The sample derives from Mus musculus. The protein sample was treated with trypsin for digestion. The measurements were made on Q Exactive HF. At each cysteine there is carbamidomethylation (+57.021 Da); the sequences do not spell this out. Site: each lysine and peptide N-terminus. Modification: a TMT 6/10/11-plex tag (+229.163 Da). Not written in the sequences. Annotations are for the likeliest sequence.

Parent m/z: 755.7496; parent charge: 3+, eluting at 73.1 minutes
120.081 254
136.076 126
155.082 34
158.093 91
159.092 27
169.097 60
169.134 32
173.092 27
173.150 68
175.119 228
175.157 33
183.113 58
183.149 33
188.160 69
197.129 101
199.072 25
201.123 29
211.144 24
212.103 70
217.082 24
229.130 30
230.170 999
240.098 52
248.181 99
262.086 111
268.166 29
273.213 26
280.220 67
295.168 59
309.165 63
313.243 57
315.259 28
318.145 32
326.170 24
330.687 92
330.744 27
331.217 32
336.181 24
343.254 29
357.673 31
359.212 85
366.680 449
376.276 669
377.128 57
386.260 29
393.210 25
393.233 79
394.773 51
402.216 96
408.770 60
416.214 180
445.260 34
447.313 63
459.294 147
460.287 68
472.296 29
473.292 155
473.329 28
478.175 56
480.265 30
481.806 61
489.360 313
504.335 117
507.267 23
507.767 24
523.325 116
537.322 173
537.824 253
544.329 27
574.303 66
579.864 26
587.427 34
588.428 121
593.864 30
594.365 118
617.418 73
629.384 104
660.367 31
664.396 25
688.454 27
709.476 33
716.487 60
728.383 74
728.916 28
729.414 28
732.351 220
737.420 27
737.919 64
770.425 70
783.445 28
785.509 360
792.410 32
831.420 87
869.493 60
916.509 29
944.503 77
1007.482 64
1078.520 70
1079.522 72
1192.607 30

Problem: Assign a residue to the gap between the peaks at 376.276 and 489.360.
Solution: Observed 113.084, residue mass 113.084, matched to leucine or isoleucine (L/I).

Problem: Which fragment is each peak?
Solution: {"F immonium": 120.081, "Y immonium": 136.076, "cleaved tag": 230.170, "b3++": 309.165, "b4-H2O++": 357.673, "b4++": 366.680, "y1": 376.276, "b1": 393.233, "b5++": 416.214, "b2": 480.265, "y2": 489.360, "b7-H2O++": 507.267, "b7-H2O++ isotope": 507.767, "y3": 588.428, "y4": 716.487, "b4": 732.351, "b5": 831.420, "a6": 916.509, "b6": 944.503}

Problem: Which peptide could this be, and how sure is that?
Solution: YSHDVLSEQNFQVLK (prob. 99%)

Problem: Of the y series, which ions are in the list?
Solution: y1, y2, y3 and y4.

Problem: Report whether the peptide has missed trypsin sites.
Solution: There are none.

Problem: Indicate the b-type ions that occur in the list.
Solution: b1, b2, b3, b4, b5 and b6.